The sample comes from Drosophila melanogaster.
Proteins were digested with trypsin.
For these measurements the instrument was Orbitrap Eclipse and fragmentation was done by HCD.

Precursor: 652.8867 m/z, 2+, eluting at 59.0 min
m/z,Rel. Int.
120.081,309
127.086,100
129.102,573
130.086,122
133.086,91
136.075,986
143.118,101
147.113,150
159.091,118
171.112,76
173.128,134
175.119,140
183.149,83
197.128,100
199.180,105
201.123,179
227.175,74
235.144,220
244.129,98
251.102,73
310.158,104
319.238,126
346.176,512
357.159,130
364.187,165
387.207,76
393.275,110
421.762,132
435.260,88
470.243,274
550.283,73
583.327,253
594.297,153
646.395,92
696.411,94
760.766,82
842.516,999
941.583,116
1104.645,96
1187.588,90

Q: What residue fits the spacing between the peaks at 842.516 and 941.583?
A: The step is 99.067; valine (V) has residue mass 99.068 and matches it.

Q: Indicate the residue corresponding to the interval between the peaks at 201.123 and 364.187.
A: Gap of 163.064 observed, consistent with residue mass 163.063 for tyrosine (Y).

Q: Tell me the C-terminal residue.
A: Lysine (K).

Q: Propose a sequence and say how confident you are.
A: LSYVPVC[+57.0215]LILK
Est. probability: 99%

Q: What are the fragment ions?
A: 147.113: y1 | 646.395: y5 | 842.516: y7 | 421.762: y7 2+ | 941.583: y8 | 1104.645: y9 | 201.123: b2 | 364.187: b3 | 129.102: y1-H2O | 130.086: y1-NH3 | 346.176: b3-H2O | 173.128: a2 | 197.128: int. VP | 199.180: int. LI-CO | 227.175: int. LI | 251.102: int. SY | 357.159: int. PVC[+57.0215] | 387.207: int. C[+57.0215]LI | 470.243: int. PVC[+57.0215]L | 583.327: int. PVC[+57.0215]LI | 696.411: int. PVC[+57.0215]LIL | 136.075: immonium Y

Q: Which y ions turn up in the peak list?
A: y1, y5, y7, y8 and y9.